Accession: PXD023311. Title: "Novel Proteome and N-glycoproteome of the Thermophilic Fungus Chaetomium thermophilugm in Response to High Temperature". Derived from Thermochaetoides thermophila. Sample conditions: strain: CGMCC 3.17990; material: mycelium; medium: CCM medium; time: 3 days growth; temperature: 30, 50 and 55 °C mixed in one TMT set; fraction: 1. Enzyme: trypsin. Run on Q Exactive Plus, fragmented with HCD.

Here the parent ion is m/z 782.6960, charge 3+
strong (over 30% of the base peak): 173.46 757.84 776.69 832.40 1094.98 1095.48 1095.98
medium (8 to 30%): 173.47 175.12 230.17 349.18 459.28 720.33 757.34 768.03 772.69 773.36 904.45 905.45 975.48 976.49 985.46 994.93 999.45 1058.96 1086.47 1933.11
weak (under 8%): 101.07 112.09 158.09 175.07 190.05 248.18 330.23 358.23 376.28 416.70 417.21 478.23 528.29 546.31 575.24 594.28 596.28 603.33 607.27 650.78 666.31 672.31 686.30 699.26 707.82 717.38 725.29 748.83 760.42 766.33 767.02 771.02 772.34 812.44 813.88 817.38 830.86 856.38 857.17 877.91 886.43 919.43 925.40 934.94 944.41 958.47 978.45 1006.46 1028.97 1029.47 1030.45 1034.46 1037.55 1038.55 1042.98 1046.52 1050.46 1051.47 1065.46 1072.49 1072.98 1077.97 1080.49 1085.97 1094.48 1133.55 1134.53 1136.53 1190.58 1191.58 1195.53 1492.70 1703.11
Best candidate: none found